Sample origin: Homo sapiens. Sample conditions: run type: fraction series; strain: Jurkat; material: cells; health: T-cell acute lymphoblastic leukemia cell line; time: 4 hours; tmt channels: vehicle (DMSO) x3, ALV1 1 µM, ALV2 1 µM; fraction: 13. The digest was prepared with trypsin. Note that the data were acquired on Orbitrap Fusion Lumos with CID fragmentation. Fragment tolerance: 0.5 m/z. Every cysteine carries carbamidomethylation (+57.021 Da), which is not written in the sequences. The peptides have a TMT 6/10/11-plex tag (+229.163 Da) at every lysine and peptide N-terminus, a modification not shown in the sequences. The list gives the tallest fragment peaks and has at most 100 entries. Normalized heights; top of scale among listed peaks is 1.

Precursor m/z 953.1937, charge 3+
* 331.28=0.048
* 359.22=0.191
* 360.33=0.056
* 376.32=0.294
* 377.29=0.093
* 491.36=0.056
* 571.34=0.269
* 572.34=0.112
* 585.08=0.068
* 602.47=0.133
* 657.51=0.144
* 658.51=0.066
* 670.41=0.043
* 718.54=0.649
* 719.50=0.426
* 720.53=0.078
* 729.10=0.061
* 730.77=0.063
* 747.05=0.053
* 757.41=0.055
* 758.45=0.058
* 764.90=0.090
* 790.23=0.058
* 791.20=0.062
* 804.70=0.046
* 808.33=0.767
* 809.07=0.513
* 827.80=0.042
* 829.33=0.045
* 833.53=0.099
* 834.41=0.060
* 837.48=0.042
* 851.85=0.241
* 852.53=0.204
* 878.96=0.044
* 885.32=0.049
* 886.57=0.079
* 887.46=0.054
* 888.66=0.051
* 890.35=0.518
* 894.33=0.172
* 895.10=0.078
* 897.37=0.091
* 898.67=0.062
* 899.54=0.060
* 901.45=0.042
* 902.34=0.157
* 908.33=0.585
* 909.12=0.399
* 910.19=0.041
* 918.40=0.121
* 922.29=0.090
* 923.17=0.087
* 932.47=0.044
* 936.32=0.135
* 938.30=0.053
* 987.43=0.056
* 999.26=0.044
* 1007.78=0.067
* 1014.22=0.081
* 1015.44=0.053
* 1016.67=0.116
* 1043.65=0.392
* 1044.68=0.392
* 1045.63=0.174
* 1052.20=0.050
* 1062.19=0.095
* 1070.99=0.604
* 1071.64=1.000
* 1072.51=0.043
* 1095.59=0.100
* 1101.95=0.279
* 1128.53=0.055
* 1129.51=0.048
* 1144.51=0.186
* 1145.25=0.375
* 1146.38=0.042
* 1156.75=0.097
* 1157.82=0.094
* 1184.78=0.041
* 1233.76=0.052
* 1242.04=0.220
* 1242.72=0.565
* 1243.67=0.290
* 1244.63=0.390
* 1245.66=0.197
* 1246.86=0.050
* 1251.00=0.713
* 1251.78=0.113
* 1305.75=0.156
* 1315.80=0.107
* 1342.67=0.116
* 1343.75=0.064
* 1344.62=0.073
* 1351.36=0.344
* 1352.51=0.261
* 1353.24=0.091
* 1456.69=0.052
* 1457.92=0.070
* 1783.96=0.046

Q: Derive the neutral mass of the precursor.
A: Neutral mass = 3 × (m/z − 1.00728) = 2856.559 Da.

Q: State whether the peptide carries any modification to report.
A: No.

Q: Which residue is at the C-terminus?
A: Lysine, K.

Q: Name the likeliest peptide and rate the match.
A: EPDVSEELDTKLPLDGGLDK - confident, 99%

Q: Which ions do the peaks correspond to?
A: b_1 = 359.22, b_1 iso1 = 360.33, y_1 = 376.32, y_1 iso1 = 377.29, y_2 = 491.36, b_3 = 571.34, b_3 iso1 = 572.34, b_4 = 670.41, y_5 = 718.54, b_5 = 757.41, y_11^2+ = 808.33, y_6 = 833.53, y_6 iso1 = 834.41, b_11^2+ = 851.85, b_6 = 886.57, b_6 iso1 = 887.46, b_12^2+ = 908.33, y_13^2+ = 922.29, y_8 = 1043.65, b_15^2+ = 1070.99, b_8 = 1128.53, b_8 iso1 = 1129.51, y_17^2+ = 1144.51, y_9 = 1156.75, b_19^2+ = 1242.04, b_10 = 1344.62

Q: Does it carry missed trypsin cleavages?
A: The chain stayed uncut after K11, which makes 1.

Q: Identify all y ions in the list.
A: y1, y2, y5, y6, y8, y9, y11, y13 and y17.

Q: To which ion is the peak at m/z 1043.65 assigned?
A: Assignment for m/z 1043.65: y_8, i.e. the last 8 residues (PLDGGLDK), charge 1+.